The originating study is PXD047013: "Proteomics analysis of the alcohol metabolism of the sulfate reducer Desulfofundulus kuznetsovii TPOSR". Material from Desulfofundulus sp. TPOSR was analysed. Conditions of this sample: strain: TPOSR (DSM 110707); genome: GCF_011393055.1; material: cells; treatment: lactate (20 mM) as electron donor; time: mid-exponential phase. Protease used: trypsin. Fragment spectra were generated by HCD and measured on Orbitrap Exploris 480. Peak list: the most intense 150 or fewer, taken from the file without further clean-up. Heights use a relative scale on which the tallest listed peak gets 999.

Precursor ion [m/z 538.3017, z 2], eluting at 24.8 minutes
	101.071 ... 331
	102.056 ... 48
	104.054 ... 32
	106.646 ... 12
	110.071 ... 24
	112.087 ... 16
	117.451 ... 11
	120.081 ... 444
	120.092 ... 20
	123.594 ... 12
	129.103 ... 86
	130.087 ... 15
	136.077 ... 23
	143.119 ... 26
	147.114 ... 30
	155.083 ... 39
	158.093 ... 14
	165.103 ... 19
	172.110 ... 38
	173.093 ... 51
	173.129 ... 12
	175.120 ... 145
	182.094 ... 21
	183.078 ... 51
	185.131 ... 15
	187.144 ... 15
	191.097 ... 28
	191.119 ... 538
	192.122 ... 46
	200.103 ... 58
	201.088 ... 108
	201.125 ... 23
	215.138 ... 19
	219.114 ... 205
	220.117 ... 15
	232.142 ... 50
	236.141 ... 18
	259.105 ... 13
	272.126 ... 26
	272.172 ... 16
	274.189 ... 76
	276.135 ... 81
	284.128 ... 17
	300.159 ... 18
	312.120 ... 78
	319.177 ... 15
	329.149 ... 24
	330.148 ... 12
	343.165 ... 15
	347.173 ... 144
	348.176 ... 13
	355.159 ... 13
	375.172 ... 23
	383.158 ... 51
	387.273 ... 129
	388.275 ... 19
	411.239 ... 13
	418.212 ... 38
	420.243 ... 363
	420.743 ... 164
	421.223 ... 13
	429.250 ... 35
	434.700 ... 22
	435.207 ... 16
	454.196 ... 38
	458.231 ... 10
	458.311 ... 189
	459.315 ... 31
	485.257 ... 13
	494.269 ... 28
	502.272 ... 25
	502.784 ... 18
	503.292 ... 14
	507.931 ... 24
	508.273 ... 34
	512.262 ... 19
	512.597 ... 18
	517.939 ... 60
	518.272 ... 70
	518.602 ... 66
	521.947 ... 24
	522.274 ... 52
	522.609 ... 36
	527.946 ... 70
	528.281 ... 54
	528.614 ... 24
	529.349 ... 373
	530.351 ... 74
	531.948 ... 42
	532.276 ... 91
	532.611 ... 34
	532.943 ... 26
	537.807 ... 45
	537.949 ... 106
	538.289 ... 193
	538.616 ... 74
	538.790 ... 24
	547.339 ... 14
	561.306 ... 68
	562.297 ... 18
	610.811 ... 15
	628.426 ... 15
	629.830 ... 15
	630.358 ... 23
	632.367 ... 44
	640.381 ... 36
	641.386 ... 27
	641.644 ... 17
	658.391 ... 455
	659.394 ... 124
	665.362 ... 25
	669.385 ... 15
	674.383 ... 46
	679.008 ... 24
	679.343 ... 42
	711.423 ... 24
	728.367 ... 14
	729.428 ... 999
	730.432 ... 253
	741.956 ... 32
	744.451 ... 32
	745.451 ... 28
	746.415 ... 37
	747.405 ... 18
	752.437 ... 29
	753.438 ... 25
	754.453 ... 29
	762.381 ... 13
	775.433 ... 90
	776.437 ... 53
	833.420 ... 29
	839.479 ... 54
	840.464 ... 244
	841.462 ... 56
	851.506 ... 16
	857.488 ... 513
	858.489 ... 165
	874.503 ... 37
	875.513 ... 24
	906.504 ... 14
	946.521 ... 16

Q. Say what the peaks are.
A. 175.12 y1, 274.19 y2, 387.27 y3, 458.31 y4, 529.35 y5, 658.39 y6, 729.43 y7, 857.49 y8, 429.25 y8²⁺, 502.78 y9²⁺, 219.11 b2, 347.17 b3, 418.21 b4, 158.09 y1-NH3, 640.38 y6-H2O, 711.42 y7-H2O, 839.48 y8-H2O, 840.46 y8-NH3, 420.24 y8-H2O²⁺, 494.27 y9-NH3²⁺, 191.12 a2, 319.18 a3, 172.11 internal QA-CO, 185.13 internal AL, 200.10 internal QA, 272.13 internal AEA, 276.14 internal FQ, 329.15 internal QAE, 343.17 internal AEAA, 101.07 immonium Q, 102.06 immonium E, 112.09 immonium R-NH3, 120.08 immonium F, 192.12 a2 M+1, 220.12 b2 M+1, 348.18 b3 M+1, 388.28 y3 M+1, 420.74 y8-H2O²⁺ M+1, 459.32 y4 M+1, 530.35 y5 M+1, 641.39 y6-H2O M+1, 659.39 y6 M+1, 730.43 y7 M+1, 841.46 y8-NH3 M+1, 858.49 y8 M+1

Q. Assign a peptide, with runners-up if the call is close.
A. AFQAEAALVR [secure]
Likely interfering peptide: AEVTLTIDGR [z=2] - 201.09 b2, 232.14 y2, 300.16 b3, 561.31 y5, 674.38 y6, 775.43 y7, 874.50 y8